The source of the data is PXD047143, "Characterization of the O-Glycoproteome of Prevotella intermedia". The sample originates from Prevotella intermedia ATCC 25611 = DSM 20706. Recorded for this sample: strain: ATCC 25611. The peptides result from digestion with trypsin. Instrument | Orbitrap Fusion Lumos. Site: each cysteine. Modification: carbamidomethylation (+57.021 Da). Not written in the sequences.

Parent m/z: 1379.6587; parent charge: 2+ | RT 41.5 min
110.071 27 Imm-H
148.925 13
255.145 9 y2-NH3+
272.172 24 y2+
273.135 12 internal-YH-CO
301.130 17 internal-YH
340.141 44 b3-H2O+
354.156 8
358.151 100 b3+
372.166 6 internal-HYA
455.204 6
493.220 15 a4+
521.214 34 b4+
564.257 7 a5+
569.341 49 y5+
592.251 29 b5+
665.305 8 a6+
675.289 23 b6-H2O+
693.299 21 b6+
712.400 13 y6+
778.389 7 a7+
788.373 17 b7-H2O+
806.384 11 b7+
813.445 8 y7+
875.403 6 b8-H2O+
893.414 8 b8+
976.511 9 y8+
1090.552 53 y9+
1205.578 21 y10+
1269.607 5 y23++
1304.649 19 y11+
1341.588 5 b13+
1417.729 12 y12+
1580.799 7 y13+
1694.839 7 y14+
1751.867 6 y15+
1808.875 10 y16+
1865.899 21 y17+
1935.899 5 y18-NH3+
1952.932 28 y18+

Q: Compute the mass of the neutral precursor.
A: Neutral mass: 2757.303 Da; formula: (m/z − 1.00728) × 2.

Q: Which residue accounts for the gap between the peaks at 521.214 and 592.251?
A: The two peaks differ by 71.037; this matches alanine (A), residue mass 71.037.

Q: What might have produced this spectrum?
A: GYHYATLSGGGNYLVDNYTE(+14.02)PTVPR 90%